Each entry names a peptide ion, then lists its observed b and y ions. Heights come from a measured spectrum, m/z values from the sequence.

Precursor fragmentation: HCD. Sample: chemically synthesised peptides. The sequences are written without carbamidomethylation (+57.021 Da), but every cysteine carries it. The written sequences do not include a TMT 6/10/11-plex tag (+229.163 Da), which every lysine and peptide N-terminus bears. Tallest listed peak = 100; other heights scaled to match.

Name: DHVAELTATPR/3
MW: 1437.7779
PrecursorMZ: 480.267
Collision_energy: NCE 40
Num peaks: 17
175.1190 29 y1
241.6317 21 b2^2
272.1717 9 y2
291.1659 21 b3^2
326.6844 20 b4^2
345.1971 49 b1
373.2194 5 y3
391.2057 11 b5^2
444.2565 18 y4
482.2561 100 b2
545.3042 32 y5
581.3245 14 b3
652.3616 7 b4
658.3882 14 y6
781.4042 7 b5
787.4308 10 y7
858.4680 12 y8

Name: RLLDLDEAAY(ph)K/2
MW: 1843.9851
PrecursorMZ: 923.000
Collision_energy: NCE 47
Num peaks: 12
376.2757 75 y1
386.2713 82 b1
478.2923 14 b6^2
499.3554 15 b2
542.8137 10 b7^2
612.4395 26 b3
619.3054 16 y2
690.3425 8 y3
727.4664 100 b4
761.3796 11 y4
955.5774 47 b6
1084.6200 10 b7

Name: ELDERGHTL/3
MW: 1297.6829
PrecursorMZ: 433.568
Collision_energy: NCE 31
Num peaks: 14
132.1019 8 y1
233.1496 11 y2
356.6905 15 y6^2
359.2128 12 b1
427.2299 1 y4
436.7374 5 b5^2
465.2481 11 b6^2
472.2969 9 b2
533.7776 51 b7^2
584.3014 2 b8^2
587.3238 100 b3
716.3664 4 b4
827.4006 1 y7
929.4890 2 b6

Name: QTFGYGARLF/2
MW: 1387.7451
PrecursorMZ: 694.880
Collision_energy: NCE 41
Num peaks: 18
166.0863 15 y1
279.1703 18 y2
358.2288 100 b1
435.2714 10 y3
459.2765 49 b2
506.3085 5 y4
555.7983 48 b8^2
563.3300 13 y5
606.3448 29 b3
612.3403 4 b9^2
663.3663 82 b4
726.3933 7 y6
783.4148 26 y7
826.4297 33 b5
883.4511 45 b6
930.4832 20 y8
954.4882 21 b7
1031.5309 31 y9

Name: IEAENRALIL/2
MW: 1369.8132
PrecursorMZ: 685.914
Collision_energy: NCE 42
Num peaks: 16
132.1019 5 y1
245.1860 21 y2
343.2543 67 b1
471.7639 74 b6^2
472.2969 82 b2
507.2825 26 b7^2
543.3340 77 b3
563.8245 40 b8^2
585.4083 10 y5
620.3666 14 b9^2
672.3766 100 b4
699.4512 60 y6
786.4195 41 b5
899.5309 37 y8
942.5206 9 b6
1028.5735 41 y9

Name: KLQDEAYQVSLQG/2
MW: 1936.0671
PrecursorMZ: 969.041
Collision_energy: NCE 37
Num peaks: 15
204.0979 24 y2
317.1819 4 y3
572.3423 100 b6^2
587.4281 37 b1
653.8740 62 b7^2
700.5121 9 b2
717.9033 61 b8^2
767.4375 6 b9^2
810.9535 4 b10^2
828.5707 6 b3
943.5977 21 b4
1072.6403 13 b5
1143.6774 15 b6
1306.7407 9 b7
1434.7993 3 b8

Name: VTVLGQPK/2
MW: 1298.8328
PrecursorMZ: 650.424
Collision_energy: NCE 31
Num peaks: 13
329.2386 51 b1
376.2757 5 y1
430.2863 25 b2
473.3285 100 y2
529.3547 41 b3
601.3871 8 y3
642.4388 53 b4
658.4086 60 y4
699.4603 17 b5
771.4926 40 y5
827.5188 57 b6
870.5610 17 y6
971.6087 49 y7

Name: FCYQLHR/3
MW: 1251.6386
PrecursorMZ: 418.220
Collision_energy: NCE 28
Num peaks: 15
156.5926 8 y2^2
175.1190 28 y1
213.1346 7 y3^2
277.1639 1 y4^2
312.1779 49 y2
358.6956 3 y5^2
377.2386 22 b1
425.2619 83 y3
438.7109 1 y6^2
537.2693 100 b2
553.3205 30 y4
700.3326 28 b3
716.3839 5 y5
828.3912 12 b4
941.4752 3 b5

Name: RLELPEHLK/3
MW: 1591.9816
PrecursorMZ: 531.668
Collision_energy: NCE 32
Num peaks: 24
313.7130 64 y3^2
314.7026 42 b3^2
371.2447 18 b4^2
376.2757 79 y1
378.2343 3 y4^2
386.2713 5 b1
419.7710 21 b5^2
426.7607 27 y5^2
483.3027 17 y6^2
484.2923 74 b6^2
489.3598 100 y2
499.3554 2 b2
552.8218 82 b7^2
604.3660 3 y8^2
609.3638 25 b8^2
626.4187 42 y3
628.3979 22 b3
741.4821 20 b4
755.4613 15 y4
838.5348 2 b5
852.5141 17 y5
965.5981 5 y6
967.5774 47 b6
1104.6364 4 b7

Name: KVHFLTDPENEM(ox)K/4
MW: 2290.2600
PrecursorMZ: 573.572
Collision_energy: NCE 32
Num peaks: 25
262.1592 5 y2^2
324.2128 2 b4^3
326.6805 3 y3^2
361.9075 2 b5^3
376.2757 37 y1
383.7020 7 y4^2
395.5901 1 b6^3
412.2813 10 b3^2
433.9324 30 b7^3
466.2833 4 b8^3
485.8156 13 b4^2
496.7496 4 y6^2
509.2975 4 b9^3
523.3112 20 y2
542.3576 13 b5^2
547.3118 4 b10^3
590.3260 4 b11^3
592.8814 10 b6^2
650.3949 100 b7^2
652.3537 8 y3
698.9213 3 b8^2
763.4426 20 b9^2
766.3967 5 y4
820.4641 6 b10^2
884.9854 1 b11^2

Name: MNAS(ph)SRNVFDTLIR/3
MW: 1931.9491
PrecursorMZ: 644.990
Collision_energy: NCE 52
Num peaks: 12
175.1190 100 y1
288.2030 11 y2
361.2107 27 b1
401.2871 8 y3
475.2536 27 b2
502.3347 49 y4
546.2907 8 b3
617.3617 9 y5
764.4301 10 y6
863.4985 4 y7
956.4222 4 b6
977.5414 3 y8

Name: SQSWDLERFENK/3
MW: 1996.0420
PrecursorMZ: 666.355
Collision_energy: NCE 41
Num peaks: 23
310.1843 2 y3^2
317.2022 18 b1
376.2757 27 y1
445.2608 19 b2
461.7690 16 y5^2
490.3187 31 y2
526.2903 2 y6^2
532.2928 26 b3
582.8323 52 y7^2
616.3171 7 b8^2
619.3613 22 y3
640.3458 3 y8^2
718.3721 9 b4
733.3855 3 y9^2
754.3726 6 b10^2
766.4297 31 y4
776.9015 7 y10^2
811.3940 3 b11^2
833.3991 100 b5
840.9308 3 y11^2
946.4832 16 b6
1075.5258 10 b7
1164.6575 2 y7

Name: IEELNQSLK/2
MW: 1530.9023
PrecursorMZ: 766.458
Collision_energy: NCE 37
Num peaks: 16
343.2543 67 b1
376.2757 97 y1
472.2969 71 b2
489.3598 40 y2
576.3918 54 y3
601.3395 100 b3
704.4504 30 y4
714.4235 48 b4
818.4933 43 y5
828.4664 51 b5
931.5774 31 y6
956.5250 46 b6
1043.5570 41 b7
1060.6200 23 y7
1156.6411 15 b8
1189.6626 42 y8

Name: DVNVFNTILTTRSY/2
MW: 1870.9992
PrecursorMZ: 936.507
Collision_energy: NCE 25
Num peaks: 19
345.1971 100 b1
444.2656 65 b2
526.2620 17 y4
558.3085 35 b3
627.3097 39 y5
657.3769 61 b4
740.3937 43 y6
802.4539 100 b12^2
804.4453 35 b5
845.9699 65 b13^2
853.4778 13 y7
918.4882 35 b6
1019.5359 22 b7
1068.5684 26 y9
1132.6200 30 b8
1215.6368 61 y10
1245.7041 30 b9
1428.7482 30 y12
1527.8165 26 y13